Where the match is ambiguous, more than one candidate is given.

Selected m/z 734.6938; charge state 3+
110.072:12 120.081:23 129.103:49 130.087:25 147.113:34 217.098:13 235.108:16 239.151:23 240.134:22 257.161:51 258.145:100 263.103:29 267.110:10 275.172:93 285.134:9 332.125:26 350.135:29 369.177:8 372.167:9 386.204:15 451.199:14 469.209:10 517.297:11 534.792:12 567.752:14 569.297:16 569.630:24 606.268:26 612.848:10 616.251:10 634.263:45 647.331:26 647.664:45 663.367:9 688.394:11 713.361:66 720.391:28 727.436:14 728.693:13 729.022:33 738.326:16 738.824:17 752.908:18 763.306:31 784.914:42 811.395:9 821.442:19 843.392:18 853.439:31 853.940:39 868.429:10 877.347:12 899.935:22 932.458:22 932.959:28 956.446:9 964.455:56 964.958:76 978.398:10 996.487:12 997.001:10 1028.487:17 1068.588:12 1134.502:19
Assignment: FDSFHENTRPPM(+15.99)PILEQK (confidence 0.99)
PTMs: oxidation on M12 | Precursor mass error: +0.9 ppm | Share of listed intensity explained: 85% | From protein: Collagen alpha-1(XX) chain (COL20A1, Q9P218) | Position in protein: 1210-1227 | Residues whose order the peaks leave open: F1-D2, P10-M12, P13-I14
What each peak is: y1 +K at 147.113 | y2 +Q at 275.172 | y4 +LE at 517.297 | y6 +PI at 727.436 | y9 +PPM(+15.99) at 1068.588 | y9^2 at 534.792 | y10^2 +R at 612.848 | y11^2 +T at 663.367 | y12^2 +N at 720.391 | y13^2 +E at 784.914 | y14^2 +H at 853.439 | y16^3 +SF at 647.331 | b2 +FD at 263.103 | b3 +S at 350.135 | b5 +FH at 634.263 | b6 +E at 763.306 | b7 +N at 877.347 | b8 +T at 978.398 | b9 +R at 1134.502 | b9^2 at 567.752 | b12^2 +PPM(+15.99) at 738.326 | b14^2 +PI at 843.392 | b15^2 +L at 899.935 | b16^2 +E at 964.455 | b17^2 +Q at 1028.487 | y1-H2O at 129.103 | y1-NH3 at 130.087 | y2-H2O at 257.161 | y2-NH3 at 258.145 | y3-H2O at 386.204 | y12-CH4SO^2 at 688.394 | y13-CH4SO^2 at 752.908 | y14-CH4SO^2 at 821.442 | b3-H2O at 332.125 | b5-H2O at 616.251 | a2 at 235.108 | a5 at 606.268 | p-CH4SO^3 at 713.361 | p-H2O^3 at 728.693 | p-NH3^3 at 729.022 | HE internal at 267.110 | FH internal at 285.134 | SFH internal at 372.167 | H immonium at 110.072 | F immonium at 120.081 | y16^3 isotope at 647.664 | b12^2 isotope at 738.824 | y14^2 isotope at 853.940 | b16^2 isotope at 964.958

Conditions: In terms of species, the sample is from Homo sapiens. Digestion was done with trypsin. MS/MS fragmentation: HCD.